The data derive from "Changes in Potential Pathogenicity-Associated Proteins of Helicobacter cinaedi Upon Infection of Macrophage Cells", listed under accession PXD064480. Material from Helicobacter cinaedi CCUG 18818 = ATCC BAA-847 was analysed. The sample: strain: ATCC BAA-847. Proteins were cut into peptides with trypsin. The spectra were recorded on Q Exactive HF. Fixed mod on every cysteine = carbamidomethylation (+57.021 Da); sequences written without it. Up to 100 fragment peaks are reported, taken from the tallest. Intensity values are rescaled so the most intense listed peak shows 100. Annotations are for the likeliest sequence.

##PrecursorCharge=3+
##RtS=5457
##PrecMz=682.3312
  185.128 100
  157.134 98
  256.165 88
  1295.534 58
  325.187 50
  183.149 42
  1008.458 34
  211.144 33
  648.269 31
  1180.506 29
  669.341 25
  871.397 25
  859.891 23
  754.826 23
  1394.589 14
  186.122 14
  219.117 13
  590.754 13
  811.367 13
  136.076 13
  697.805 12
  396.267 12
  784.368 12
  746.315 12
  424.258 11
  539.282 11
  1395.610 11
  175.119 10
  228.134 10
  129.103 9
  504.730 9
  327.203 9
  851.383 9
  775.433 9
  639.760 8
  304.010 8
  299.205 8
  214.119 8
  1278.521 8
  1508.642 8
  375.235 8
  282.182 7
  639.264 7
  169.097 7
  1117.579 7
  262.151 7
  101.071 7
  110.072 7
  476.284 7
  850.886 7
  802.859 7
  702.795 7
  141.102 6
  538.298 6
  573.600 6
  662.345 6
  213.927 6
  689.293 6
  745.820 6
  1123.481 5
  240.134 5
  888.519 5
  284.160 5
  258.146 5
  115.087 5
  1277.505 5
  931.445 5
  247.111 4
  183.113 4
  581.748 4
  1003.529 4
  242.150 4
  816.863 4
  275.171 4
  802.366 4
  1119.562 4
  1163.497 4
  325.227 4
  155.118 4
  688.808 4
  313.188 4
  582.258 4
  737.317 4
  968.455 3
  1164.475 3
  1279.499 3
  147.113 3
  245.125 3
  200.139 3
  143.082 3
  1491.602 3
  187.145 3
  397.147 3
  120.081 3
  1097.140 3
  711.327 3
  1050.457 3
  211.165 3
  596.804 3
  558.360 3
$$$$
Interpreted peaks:
185.13	b_2
157.13	a_2
256.17	b_3
1295.53	y_11
325.19	int PLN
183.15	int PL-28
1008.46	y_8
211.14	int PL
648.27	y_11^2
1180.51	y_10
669.34	y_5
871.40	y_7
859.89	y_15^2
754.83	y_13^2
1394.59	y_12
186.12	int NV-28
590.75	y_10^2
811.37	y_14^2
136.08	imm(Y)
697.81	y_12^2
784.37	y_6
746.32	y_13-17^2
424.26	b_5
539.28	int PLNVN[Deamidated]
175.12	y_1
228.13	int LN
504.73	y_8^2
327.20	b_4
851.38	y_15-17^2
639.76	y_11-17^2
299.21	a_4
214.12	int NV
1508.64	y_13
375.24	y_3
282.18	int APL
639.26	y_11-18^2
169.10	int AP
262.15	y_2
110.07	imm(H)
850.89	y_15-18^2
802.86	y_14-17^2
141.10	int AP-28
538.30	y_4
689.29	y_12-17^2
1123.48	y_9
240.13	int AAP
115.09	int AA-28
581.75	y_10-18^2
802.37	y_14-18^2
245.13	y_2-17
200.14	int LN-28
143.08	int AA
1491.60	y_13-17
397.15	int GDHS
Leading candidate: ALAAPLNVN[Deamidated]GDHSDMYLSR
Estimated probability: 99%
Modified residues: deamidation on N9; Molecular formula: C87H137N25O30S; Calculated mass: 2043.9684 Da; Explained intensity: 80%; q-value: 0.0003; From protein: Pyruvate flavodoxin oxidoreductase subunit alpha (porA, A0AAI8MHN1); Residues: 116-134